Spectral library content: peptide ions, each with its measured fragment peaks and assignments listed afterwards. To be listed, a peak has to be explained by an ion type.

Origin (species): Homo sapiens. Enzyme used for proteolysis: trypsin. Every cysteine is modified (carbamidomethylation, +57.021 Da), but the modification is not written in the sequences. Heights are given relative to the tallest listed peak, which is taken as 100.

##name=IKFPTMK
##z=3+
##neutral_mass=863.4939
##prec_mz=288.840
mz 278.153 intensity 100 "y2"
mz 379.203 intensity 83 "y3"
mz 476.255 intensity 95 "y4"
Confidence: 95%

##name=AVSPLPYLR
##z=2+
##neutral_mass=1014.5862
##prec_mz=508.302
mz 261.124 intensity 2 "int(PY)"
mz 274.666 intensity 3 "y4++"
mz 434.241 intensity 3 "y3-NH3"
mz 451.264 intensity 10 "y3"
mz 531.293 intensity 9 "y4-NH3"
mz 548.318 intensity 100 "y4"
mz 584.344 intensity 1 "int(PLPYL)"
mz 661.398 intensity 14 "y5"
mz 758.454 intensity 48 "y6"
mz 827.472 intensity 3 "y7-H2O"
mz 828.464 intensity 2 "y7-NH3"
mz 845.489 intensity 45 "y7"
mz 926.550 intensity 2 "y8-H2O"
Confidence: 99%

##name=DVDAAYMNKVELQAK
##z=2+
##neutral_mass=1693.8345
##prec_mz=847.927
mz 258.108 intensity 1 "int(DAA)"
mz 328.196 intensity 1 "y3-H2O"
mz 330.130 intensity 3 "b3"
mz 346.208 intensity 1 "y3"
mz 371.196 intensity 1 "int(ELQ)"
mz 401.168 intensity 8 "b4"
mz 459.286 intensity 8 "y4"
mz 472.208 intensity 7 "b5"
mz 588.341 intensity 4 "y5"
mz 635.278 intensity 2 "b6"
mz 687.396 intensity 3 "y6"
mz 766.312 intensity 2 "b7"
mz 815.499 intensity 3 "y7"
mz 929.523 intensity 3 "y8"
mz 1008.445 intensity 1 "b9"
mz 1060.591 intensity 6 "y9"
mz 1107.509 intensity 2 "b10"
mz 1205.611 intensity 2 "y10-H2O"
mz 1223.648 intensity 18 "y10"
mz 1236.571 intensity 2 "b11"
mz 1294.693 intensity 20 "y11"
mz 1480.759 intensity 5 "y13"
mz 1694.844 intensity 100 "parent"
Confidence: 99%

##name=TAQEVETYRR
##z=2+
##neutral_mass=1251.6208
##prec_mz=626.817
mz 412.229 intensity 2 "y6++"
mz 477.262 intensity 1 "y3-NH3"
mz 567.278 intensity 1 "y9-H2O++"
mz 578.313 intensity 1 "y4-NH3"
mz 595.330 intensity 2 "y4"
mz 707.340 intensity 2 "y5-NH3"
mz 724.371 intensity 2 "y5"
mz 806.422 intensity 1 "y6-NH3"
mz 935.461 intensity 2 "y7-NH3"
mz 1063.510 intensity 3 "y8-NH3"
mz 1080.528 intensity 4 "y8"
mz 1151.583 intensity 3 "y9"
mz 1252.626 intensity 100 "parent"
Confidence: 99%

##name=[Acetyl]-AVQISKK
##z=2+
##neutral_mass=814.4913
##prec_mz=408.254
mz 275.210 intensity 15 "y2"
mz 313.186 intensity 3 "a3"
mz 341.182 intensity 6 "b3"
mz 345.216 intensity 19 "y3-NH3"
mz 362.239 intensity 58 "y3"
mz 428.248 intensity 8 "int(VQIS)"
mz 457.274 intensity 24 "int(QISK)"
mz 475.323 intensity 74 "y4"
mz 585.370 intensity 39 "y5-H2O"
mz 586.355 intensity 100 "y5-NH3"
mz 603.380 intensity 82 "y5"
mz 702.452 intensity 42 "y6"
Confidence: 99%